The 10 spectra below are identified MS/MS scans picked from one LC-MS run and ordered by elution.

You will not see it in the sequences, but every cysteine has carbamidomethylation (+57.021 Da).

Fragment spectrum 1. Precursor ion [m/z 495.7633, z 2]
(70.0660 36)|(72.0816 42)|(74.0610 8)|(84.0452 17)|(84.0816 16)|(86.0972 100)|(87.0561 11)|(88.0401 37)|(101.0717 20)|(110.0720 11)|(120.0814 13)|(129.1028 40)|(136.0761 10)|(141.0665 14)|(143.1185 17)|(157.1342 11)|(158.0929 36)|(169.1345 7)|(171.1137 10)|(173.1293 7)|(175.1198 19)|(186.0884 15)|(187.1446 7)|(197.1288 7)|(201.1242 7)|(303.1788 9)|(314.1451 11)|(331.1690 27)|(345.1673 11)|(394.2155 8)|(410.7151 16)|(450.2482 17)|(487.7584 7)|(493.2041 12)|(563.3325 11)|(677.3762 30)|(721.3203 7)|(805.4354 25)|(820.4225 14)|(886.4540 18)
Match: NAQNLFQR (99%)
Modified residues: none; Formula: C42H67N15O13; Calculated monoisotopic mass: 989.5043 Da
Identified fragments: y1 (175.1198), y2 (303.1788), y3 (450.2482), y4 (563.3325), y5 (677.3762), y6 (805.4354), b2 (186.0884), b3 (314.1451), a1 (87.0561), a2 (158.0929), immonium Q-NH3 (84.0452), immonium L/I (86.0972), immonium Q (101.0717), immonium F (120.0814)

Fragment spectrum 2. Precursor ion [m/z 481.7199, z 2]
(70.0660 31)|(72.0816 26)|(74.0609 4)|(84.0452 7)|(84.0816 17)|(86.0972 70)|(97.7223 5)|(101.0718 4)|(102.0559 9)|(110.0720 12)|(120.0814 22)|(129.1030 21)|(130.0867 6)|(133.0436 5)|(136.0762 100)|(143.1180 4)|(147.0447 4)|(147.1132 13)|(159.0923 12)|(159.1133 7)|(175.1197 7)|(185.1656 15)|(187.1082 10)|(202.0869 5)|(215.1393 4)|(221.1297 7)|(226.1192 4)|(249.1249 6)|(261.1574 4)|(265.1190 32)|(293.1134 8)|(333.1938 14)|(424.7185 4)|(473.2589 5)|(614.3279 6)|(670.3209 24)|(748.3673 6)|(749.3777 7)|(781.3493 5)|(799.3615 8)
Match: YESSYWK (95%)
Modified residues: none; Formula: C46H59N9O14; Calculated monoisotopic mass: 961.4181 Da
Identified fragments: y1 (147.1132), y2 (333.1938), y5 (670.3209), y6 (799.3615), b2 (293.1134), y1-H2O (129.1030), y1-NH3 (130.0867), y6-H2O (781.3493), a2 (265.1190), immonium E-H2O (84.0452), immonium K-NH3 (84.0816), immonium E (102.0559), immonium Y (136.0762), immonium W (159.0923)

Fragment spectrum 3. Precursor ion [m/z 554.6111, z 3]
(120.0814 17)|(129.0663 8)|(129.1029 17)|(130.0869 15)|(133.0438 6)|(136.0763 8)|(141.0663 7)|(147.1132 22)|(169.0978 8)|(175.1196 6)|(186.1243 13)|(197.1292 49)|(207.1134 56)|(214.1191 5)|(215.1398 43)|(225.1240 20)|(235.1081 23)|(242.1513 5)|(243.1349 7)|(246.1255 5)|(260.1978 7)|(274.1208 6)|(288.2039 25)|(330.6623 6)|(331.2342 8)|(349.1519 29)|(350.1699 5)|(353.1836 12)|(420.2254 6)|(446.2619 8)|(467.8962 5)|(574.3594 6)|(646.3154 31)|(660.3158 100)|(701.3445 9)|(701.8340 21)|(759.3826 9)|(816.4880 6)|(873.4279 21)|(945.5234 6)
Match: ELQGECEELKDALK (99%)
Modified residues: only the fixed ones; Formula: C69H116N18O27S; Calculated monoisotopic mass: 1660.7978 Da
Identified fragments: y1 (147.1132), y2 (260.1978), y3 (331.2342), y4 (446.2619), y5 (574.3594), y7 (816.4880), y8 (945.5234), y11^2 (646.3154), b2 (243.1349), y1-H2O (129.1029), y1-NH3 (130.0869), y12-H2O^2 (701.3445), y12-NH3^2 (701.8340), b2-H2O (225.1240), b3-H2O (353.1836), a2 (215.1398), immonium C(cam) (133.0438)
Another precursor seems to contribute: SFNVPCDLR [z=2] - y1 (175.1196), b2 (235.1081), y2 (288.2039), b3 (349.1519), y5 (660.3158), y6 (759.3826), y7 (873.4279)

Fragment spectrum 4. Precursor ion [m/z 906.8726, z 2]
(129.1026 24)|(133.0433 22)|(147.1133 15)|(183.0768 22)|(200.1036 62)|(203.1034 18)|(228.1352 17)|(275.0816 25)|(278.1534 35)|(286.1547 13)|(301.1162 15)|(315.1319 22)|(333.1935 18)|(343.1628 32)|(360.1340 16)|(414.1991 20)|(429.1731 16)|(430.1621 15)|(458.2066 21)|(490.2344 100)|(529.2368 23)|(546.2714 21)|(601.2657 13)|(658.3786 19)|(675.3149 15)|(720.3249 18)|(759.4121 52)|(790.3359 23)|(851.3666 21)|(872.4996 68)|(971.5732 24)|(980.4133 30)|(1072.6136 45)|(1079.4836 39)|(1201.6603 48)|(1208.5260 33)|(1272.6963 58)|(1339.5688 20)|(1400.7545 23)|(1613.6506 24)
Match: AQCNMEVEMTEPDMK (99%)
Modified residues: only the fixed ones; Formula: C71H117N19O28S4; Calculated monoisotopic mass: 1811.7198 Da
Identified fragments: y1 (147.1133), y2 (278.1534), y4 (490.2344), y6 (720.3249), y7 (851.3666), y8 (980.4133), y9 (1079.4836), y10 (1208.5260), y11 (1339.5688), y13 (1613.6506), b2 (200.1036), b3 (360.1340), y1-H2O (129.1026), y5-H2O (601.2657), b2-NH3 (183.0768), immonium C(cam) (133.0433)
Another precursor seems to contribute: INDAQAETVITANQAVR [z=2] - b2 (228.1352), b3 (343.1628), b4 (414.1991), y7 (759.4121), y8 (872.4996), y9 (971.5732), y10 (1072.6136), y11 (1201.6603), y12 (1272.6963), y13 (1400.7545)

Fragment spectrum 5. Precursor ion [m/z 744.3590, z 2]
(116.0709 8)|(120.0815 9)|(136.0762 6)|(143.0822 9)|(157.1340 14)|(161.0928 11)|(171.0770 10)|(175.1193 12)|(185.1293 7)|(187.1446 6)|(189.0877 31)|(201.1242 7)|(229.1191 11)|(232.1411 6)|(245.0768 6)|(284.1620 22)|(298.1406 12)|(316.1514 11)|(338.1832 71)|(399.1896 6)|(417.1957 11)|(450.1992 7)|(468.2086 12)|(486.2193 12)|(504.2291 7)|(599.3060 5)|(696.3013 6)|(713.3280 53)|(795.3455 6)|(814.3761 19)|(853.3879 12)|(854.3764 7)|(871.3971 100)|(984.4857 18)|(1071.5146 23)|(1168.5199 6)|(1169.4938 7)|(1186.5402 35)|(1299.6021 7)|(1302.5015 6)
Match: STIDSLGTPYDYR (99%)
Modified residues: none; Formula: C65H98N16O24; Calculated monoisotopic mass: 1486.6940 Da
Identified fragments: y1 (175.1193), y2 (338.1832), y5 (713.3280), y6 (814.3761), y7 (871.3971), y8 (984.4857), y9 (1071.5146), y10 (1186.5402), b2 (189.0877), b4 (417.1957), b5 (504.2291), y5-NH3 (696.3013), y7-H2O (853.3879), y7-NH3 (854.3764), y10-H2O (1168.5199), b2-H2O (171.0770), b3-H2O (284.1620), b4-H2O (399.1896), b5-H2O (486.2193), b6-H2O (599.3060), a2 (161.0928), int SL (201.1242), int ID (229.1191), int IDS-H2O (298.1406), int IDS (316.1514), immonium Y (136.0762)

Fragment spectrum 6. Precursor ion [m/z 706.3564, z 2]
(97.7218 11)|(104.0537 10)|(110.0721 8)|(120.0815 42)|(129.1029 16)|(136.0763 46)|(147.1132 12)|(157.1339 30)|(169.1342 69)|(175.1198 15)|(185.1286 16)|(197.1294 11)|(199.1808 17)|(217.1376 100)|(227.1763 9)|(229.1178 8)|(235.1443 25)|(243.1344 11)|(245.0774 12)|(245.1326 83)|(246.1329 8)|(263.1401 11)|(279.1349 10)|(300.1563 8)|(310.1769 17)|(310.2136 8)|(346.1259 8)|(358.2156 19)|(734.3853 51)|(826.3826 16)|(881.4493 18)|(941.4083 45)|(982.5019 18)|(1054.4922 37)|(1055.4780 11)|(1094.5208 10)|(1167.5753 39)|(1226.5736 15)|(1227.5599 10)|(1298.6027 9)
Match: IMLLDCNLEYK (99%)
Modified residues: only the fixed ones; Formula: C62H102N14O19S2; Calculated monoisotopic mass: 1410.6887 Da
Identified fragments: y1 (147.1132), y2 (310.1769), y6 (826.3826), y7 (941.4083), y8 (1054.4922), y9 (1167.5753), b2 (245.1326), b3 (358.2156), y1-H2O (129.1029), a2 (217.1376), int LL-CO (199.1808), int LL (227.1763), int LD (229.1178), int LE (243.1344), immonium M (104.0537), immonium Y (136.0763)

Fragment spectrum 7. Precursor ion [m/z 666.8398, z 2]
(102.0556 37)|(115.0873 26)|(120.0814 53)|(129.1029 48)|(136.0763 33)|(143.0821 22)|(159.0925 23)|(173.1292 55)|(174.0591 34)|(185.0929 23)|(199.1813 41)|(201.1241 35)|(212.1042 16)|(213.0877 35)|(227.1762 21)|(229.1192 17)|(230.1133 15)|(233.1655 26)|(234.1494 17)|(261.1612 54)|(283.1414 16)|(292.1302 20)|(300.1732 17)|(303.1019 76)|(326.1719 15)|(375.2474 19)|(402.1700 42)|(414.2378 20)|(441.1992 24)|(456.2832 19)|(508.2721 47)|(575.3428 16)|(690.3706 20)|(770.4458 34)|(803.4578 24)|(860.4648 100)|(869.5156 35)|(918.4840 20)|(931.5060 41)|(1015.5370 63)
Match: [+42.0106]-MEVAPVTTWTR (90%)
Modified residues: acetylation on the N-terminus; Formula: C59H93N15O18S; Calculated monoisotopic mass: 1331.6544 Da
Identified fragments: y7 (860.4648), y8 (931.5060), b1 (174.0591), b2 (303.1019), b3 (402.1700), immonium E (102.0556), immonium W (159.0925)

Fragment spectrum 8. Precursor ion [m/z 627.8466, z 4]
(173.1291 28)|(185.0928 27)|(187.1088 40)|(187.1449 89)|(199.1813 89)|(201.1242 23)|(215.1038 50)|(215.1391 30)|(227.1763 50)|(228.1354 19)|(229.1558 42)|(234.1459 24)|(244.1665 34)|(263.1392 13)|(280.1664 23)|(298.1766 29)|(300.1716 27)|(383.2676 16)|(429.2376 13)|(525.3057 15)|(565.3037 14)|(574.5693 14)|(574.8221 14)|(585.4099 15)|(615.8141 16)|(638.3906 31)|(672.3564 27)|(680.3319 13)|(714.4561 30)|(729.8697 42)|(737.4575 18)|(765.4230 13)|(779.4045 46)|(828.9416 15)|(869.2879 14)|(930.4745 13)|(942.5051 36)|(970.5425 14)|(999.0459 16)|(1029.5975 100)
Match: VDPSLIGGLVVDLGDKHIDMSISK (99%)
Modified residues: none; Formula: C110H186N28O36S; Calculated monoisotopic mass: 2507.3305 Da
Identified fragments: y2 (234.1459), y5 (565.3037), y6 (680.3319), y8 (930.4745), y11^2 (615.8141), y12^2 (672.3564), y13^2 (729.8697), y14^2 (779.4045), y15^2 (828.9416), y18^2 (942.5051), y19^2 (999.0459), y22^3 (765.4230), b2 (215.1038), a2 (187.1088), int IGG (228.1354), int PSL-H2O (280.1664), int PSL (298.1766), int PSLIGG (525.3057)

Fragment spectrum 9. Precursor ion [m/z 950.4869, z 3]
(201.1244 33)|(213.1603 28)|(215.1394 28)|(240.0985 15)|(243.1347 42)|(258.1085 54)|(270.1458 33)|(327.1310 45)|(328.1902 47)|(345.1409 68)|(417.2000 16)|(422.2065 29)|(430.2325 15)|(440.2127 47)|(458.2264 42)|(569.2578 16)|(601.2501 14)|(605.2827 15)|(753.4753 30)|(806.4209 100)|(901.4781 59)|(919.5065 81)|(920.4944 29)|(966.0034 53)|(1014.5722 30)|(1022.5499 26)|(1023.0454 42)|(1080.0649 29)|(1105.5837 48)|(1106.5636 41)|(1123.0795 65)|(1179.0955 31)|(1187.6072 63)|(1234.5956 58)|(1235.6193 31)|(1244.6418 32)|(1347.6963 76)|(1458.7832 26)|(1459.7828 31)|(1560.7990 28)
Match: STSSLESNLEGLANVLEADLPNYKER (90%)
Modified residues: none; Formula: C121H197N33O46; Calculated monoisotopic mass: 2848.4090 Da
Identified fragments: y6 (806.4209), y7 (919.5065), y9 (1105.5837), y10 (1234.5956), y11 (1347.6963), y13 (1560.7990), y16^2 (901.4781), y17^2 (966.0034), y18^2 (1022.5499), y20^2 (1123.0795), y21^2 (1187.6072), b6 (605.2827), y21-NH3^2 (1179.0955), y22-NH3^2 (1235.6193), b3-H2O (258.1085), b4-H2O (345.1409), b5-H2O (458.2264), int SL (201.1244), int VL (213.1603), int LE-CO (215.1394), int LE (243.1347), int SSLE (417.2000), y18^2 iso1 (1023.0454)

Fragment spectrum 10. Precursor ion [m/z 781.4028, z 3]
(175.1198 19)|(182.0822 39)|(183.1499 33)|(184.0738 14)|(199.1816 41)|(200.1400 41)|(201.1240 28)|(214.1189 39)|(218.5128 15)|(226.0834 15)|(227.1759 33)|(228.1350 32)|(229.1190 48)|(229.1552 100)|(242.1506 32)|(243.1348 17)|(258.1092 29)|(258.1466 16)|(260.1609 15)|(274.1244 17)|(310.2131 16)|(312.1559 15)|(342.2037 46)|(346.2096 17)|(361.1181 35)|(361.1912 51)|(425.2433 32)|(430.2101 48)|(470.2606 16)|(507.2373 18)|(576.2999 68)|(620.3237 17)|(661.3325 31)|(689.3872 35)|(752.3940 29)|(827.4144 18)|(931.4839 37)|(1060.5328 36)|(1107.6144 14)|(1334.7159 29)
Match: LDLVQEEVENLENQLTEAQK (90%)
Modified residues: none; Formula: C99H164N26O39; Calculated monoisotopic mass: 2341.1649 Da
Identified fragments: y3 (346.2096), y5 (576.2999), y6 (689.3872), y8 (931.4839), y9 (1060.5328), b2 (229.1190), b3 (342.2037), b7 (827.4144), y2-NH3 (258.1466), a2 (201.1240), int LVQE (470.2606)

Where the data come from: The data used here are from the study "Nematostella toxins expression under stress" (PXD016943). This sample is of Nematostella vectensis origin. Proteins were cut into peptides with trypsin. Spectra were recorded on Q Exactive using HCD fragmentation.